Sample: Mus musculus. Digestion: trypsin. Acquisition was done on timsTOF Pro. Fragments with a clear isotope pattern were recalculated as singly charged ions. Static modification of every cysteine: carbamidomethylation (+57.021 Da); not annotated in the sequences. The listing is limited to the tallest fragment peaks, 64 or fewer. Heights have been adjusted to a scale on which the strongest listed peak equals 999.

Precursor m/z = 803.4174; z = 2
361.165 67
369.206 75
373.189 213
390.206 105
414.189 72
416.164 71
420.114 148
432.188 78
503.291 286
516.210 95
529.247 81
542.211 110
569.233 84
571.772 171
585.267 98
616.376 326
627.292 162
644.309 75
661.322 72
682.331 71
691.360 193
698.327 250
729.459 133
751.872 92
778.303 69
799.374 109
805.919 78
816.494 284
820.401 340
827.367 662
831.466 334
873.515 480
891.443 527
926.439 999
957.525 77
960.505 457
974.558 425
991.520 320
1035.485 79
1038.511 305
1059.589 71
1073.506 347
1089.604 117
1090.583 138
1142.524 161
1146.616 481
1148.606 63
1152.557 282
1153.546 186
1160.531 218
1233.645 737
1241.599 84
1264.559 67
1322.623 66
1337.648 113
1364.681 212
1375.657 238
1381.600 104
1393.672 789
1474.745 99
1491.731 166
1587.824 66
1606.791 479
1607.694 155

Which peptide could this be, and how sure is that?
LVCSGDTGSLILTNR
Posterior probability: 99%

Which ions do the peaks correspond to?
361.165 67 none
369.206 75 none
373.189 213 b3
390.206 105 y3
414.189 72 none
416.164 71 none
420.114 148 int. CSGD
432.188 78 none
503.291 286 y4
516.210 95 none
529.247 81 none
542.211 110 none
569.233 84 none
571.772 171 none
585.267 98 none
616.376 326 y5
627.292 162 none
644.309 75 none
661.322 72 none
682.331 71 none
691.360 193 none
698.327 250 none
729.459 133 y6
751.872 92 none
778.303 69 none
799.374 109 none
805.919 78 none
816.494 284 y7
820.401 340 none
827.367 662 none
831.466 334 none
873.515 480 y8
891.443 527 none
926.439 999 none
957.525 77 y9-17
960.505 457 none
974.558 425 y9
991.520 320 none
1035.485 79 none
1038.511 305 none
1059.589 71 none
1073.506 347 none
1089.604 117 y10
1090.583 138 none
1142.524 161 none
1146.616 481 y11
1148.606 63 none
1152.557 282 none
1153.546 186 none
1160.531 218 none
1233.645 737 y12
1241.599 84 none
1264.559 67 none
1322.623 66 none
1337.648 113 none
1364.681 212 none
1375.657 238 y13-18
1381.600 104 none
1393.672 789 y13
1474.745 99 y14-18
1491.731 166 none
1587.824 66 none
1606.791 479 none
1607.694 155 none

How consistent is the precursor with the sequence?
m/z (calc) = 803.4169; error = +0.6 ppm.